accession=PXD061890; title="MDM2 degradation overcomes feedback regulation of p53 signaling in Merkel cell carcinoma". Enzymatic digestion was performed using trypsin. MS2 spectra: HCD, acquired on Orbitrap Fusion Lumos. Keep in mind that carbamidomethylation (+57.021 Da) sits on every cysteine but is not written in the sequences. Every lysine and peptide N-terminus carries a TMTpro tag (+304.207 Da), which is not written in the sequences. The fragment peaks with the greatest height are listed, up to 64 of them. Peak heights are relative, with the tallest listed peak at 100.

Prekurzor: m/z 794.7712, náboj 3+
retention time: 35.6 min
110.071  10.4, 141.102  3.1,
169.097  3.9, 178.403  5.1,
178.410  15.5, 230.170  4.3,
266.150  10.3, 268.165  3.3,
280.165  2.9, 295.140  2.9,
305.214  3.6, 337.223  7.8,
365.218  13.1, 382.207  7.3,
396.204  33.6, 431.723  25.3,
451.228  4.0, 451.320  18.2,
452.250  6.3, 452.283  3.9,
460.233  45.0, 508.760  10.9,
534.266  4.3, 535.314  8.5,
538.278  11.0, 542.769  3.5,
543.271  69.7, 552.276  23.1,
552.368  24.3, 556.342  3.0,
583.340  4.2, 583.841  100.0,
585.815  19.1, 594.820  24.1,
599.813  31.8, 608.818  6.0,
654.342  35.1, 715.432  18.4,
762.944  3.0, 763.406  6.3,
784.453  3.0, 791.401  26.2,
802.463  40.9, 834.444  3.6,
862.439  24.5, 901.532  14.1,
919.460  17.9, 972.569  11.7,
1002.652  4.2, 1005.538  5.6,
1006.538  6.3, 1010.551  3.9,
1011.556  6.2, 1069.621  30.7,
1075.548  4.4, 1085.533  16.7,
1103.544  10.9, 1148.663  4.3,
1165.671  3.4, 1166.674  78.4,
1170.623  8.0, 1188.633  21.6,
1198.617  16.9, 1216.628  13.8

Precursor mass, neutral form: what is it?
Mass (neutral) 2381.292 Da, computed as (m/z − 1.00728) × 3.

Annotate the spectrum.
y1 451.32
y2 552.37
y3 715.43
y4 802.46
y5 901.53
y6 972.57
y7 1069.62
y7++ 535.31
y8 1166.67
y8++ 583.84
b1 452.28
b3 654.34
b4 791.40
b4++ 396.20
b5 862.44
b5++ 431.72
b6 919.46
b6++ 460.23
b7++ 508.76
b8 1103.54
b8++ 552.28
b9 1216.63
b9++ 608.82
b14++ 834.44
y4-H2O 784.45
y8-H2O 1148.66
b6-H2O++ 451.23
b8-H2O 1085.53
b8-H2O++ 543.27
b9-H2O 1198.62
b9-H2O++ 599.81
a4 763.41
a8 1075.55
a9 1188.63
int PA-CO 141.10
int PA 169.10
int PPA 266.15
int PAV 268.17
int PPAV 365.22
int PPAVS 452.25
imm H 110.07
tag ion 305.21

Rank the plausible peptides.
1. FSDHAGPSIPPAVSYTK, confident, 99%

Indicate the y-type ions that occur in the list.
y1, y2, y3, y4, y5, y6, y7 and y8.

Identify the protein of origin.
Serine/threonine-protein kinase MARK1 (MARK1, Q9P0L2), residues 422 to 438.

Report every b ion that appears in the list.
b1, b3, b4, b5, b6, b7, b8, b9 and b14.